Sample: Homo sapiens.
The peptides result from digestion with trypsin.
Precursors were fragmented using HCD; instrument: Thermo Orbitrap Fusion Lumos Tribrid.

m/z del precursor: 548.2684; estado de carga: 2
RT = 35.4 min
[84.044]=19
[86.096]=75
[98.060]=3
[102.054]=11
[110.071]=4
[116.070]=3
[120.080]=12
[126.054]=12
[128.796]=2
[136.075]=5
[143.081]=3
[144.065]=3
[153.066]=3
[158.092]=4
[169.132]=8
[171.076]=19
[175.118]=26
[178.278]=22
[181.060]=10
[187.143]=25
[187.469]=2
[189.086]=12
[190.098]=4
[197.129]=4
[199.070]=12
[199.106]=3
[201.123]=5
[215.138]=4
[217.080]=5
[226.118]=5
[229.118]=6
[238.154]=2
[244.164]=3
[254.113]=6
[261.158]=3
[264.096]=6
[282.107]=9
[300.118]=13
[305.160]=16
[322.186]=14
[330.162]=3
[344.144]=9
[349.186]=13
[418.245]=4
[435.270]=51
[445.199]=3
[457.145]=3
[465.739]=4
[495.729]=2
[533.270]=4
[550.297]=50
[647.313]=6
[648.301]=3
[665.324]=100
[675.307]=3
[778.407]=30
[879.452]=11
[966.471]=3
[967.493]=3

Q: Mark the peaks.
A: 84.044 [Imm-E-H2O] | 86.096 [Imm-L/I] | 102.054 [a1] | 120.080 [Imm-F] | 158.092 [y1-NH3] | 175.118 [y1] | 187.143 [int(TL-CO)] | 189.086 [a2] | 197.129 [int(TL-H2O)] | 199.070 [b2-H2O] | 201.123 [int(LD-CO)] | 215.138 [int(TL)] | 217.080 [b2] | 229.118 [int(LD)] | 261.158 [int(LF)] | 300.118 [b3-H2O] | 305.160 [y2-NH3] | 322.186 [y2] | 330.162 [int(TLD)] | 344.144 [int(LDD)] | 418.245 [y3-NH3] | 435.270 [y3] | 533.270 [y4-NH3] | 550.297 [y4] | 647.313 [y5-H2O] | 648.301 [y5-NH3] | 665.324 [y5] | 778.407 [y6] | 879.452 [y7]

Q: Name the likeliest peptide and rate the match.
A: ESTLDDLFR (0.99)

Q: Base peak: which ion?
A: That peak, m/z 665.324, is y5: the last 5 residues (DDLFR), charge 1+.

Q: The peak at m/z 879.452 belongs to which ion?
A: m/z 879.452 is due to y7, that is, the last 7 residues (TLDDLFR), charge 1+.